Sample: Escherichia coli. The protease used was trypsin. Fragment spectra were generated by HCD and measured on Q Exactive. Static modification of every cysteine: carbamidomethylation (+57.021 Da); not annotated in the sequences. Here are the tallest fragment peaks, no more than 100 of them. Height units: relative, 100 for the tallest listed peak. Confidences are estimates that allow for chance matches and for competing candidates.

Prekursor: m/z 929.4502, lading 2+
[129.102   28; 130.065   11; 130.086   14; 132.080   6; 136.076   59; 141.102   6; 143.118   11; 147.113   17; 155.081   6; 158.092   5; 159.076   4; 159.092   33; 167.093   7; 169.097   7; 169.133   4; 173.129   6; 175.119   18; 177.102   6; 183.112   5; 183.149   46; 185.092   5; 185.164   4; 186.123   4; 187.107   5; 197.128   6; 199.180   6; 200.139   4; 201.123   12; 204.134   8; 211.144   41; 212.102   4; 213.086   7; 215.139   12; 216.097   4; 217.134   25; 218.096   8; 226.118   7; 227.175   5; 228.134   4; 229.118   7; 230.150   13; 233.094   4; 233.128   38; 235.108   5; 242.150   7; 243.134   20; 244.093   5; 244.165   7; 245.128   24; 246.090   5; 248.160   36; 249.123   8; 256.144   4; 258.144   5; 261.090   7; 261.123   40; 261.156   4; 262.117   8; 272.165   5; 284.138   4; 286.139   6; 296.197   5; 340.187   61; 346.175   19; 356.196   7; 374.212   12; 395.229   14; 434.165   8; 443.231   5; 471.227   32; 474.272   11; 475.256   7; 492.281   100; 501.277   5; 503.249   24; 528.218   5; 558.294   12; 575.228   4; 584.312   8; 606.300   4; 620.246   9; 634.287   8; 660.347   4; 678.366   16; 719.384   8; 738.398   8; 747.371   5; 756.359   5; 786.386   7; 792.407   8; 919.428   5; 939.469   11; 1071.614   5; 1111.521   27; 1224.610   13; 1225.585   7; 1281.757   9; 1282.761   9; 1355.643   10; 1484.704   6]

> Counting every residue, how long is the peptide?
A total of 15 residues.

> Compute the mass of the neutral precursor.
1856.886 Da; that is (m/z − 1.00728) times 2.

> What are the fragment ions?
{"y1-H2O": 129.10, "y1-NH3": 130.09, "imm(Y)": 136.08, "y1": 147.11, "imm(W)": 159.09, "internal PL-CO": 183.15, "internal PL": 211.14, "internal LE-CO": 215.14, "internal PF-CO": 217.13, "y2-H2O": 230.15, "internal EM-CO": 233.09, "a2": 233.13, "internal LE": 243.13, "internal PF": 245.13, "y2": 248.16, "internal FT": 249.12, "internal WP-CO": 256.14, "internal EM": 261.09, "b2": 261.12, "internal FN": 262.12, "internal WP": 284.14, "internal IGD": 286.14, "internal PLE": 340.19, "internal PFT": 346.18, "b3-H2O": 356.20, "b3": 374.21, "y3": 395.23, "internal GDFN": 434.17, "internal PLEM": 471.23, "y4-H2O": 474.27, "y4-NH3": 475.26, "y4": 492.28, "b4": 503.25, "internal PLEMI": 584.31, "a5": 606.30, "b5": 634.29, "y5-H2O": 660.35, "y5": 678.37, "a6": 719.38, "b6": 747.37, "b7-H2O": 786.39, "y6": 792.41, "b8": 919.43, "y7": 939.47, "y9": 1111.52, "y10": 1224.61, "y11": 1355.64, "y12": 1484.70}

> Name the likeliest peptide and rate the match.
YPLEMIGDFNWPFTK
Probability: 0.99

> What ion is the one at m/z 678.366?
mz=678.366; ion=y5; description=the last 5 residues (WPFTK), charge 1+

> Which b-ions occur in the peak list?
b2, b3, b4, b5, b6 and b8.

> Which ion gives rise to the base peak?
The signal at m/z 492.281 corresponds to y4, namely the last 4 residues (PFTK), charge 1+.

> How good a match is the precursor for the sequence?
The calculated m/z equals 929.4476; accordingly, the error equals +2.7 ppm.